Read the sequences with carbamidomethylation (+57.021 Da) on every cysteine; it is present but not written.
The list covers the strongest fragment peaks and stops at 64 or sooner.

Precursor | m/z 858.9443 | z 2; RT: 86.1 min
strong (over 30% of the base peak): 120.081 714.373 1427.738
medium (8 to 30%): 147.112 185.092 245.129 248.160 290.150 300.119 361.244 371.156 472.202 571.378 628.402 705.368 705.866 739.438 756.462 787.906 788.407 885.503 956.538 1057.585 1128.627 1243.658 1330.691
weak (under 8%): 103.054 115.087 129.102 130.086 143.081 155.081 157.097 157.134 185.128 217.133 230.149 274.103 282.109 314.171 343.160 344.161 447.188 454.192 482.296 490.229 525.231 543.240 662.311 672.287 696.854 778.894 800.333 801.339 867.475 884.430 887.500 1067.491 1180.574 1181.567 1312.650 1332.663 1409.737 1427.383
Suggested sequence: AAFPSDATAEQGPILTK
P(correct): 99%
Theoretical neutral mass: 1715.8730 Da; Cleavages seen: 14 of 16; Protein match: Interleukin enhancer-binding factor 3 (ILF3, Q12906); Position in protein: 507-523; Neutral mass: 1715.874 Da; Residues the ladder does not order: P13-I14
Fragment matches:
147.112 → y1
248.160 → y2
361.244 → y3
571.378 → y5
628.402 → y6
756.462 → y7
885.503 → y8
956.538 → y9
1057.585 → y10
1128.627 → y11
1243.658 → y12
1330.691 → y13
1427.738 → y14
714.373 → y14^2
787.906 → y15^2
143.081 → b2
290.150 → b3
129.102 → y1-H2O
130.086 → y1-NH3
230.149 → y2-H2O
739.438 → y7-NH3
1409.737 → y14-H2O
705.368 → y14-H2O^2
705.866 → y14-NH3^2
778.894 → y15-H2O^2
115.087 → a2
155.081 → internal GP
157.097 → internal PS-CO
185.092 → internal PS
217.133 → internal FP-CO
245.129 → internal FP
274.103 → internal SDA
282.109 → internal PSD-H2O
300.119 → internal PSD
371.156 → internal PSDA
447.188 → internal FPSD
472.202 → internal PSDAT
543.240 → internal PSDATA
120.081 → imm F
788.407 → y15^2 M+1

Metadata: Species sampled: Homo sapiens. Recorded for this sample: method: Q Exactive, LC-MS/MS. The method of fragmentation was HCD.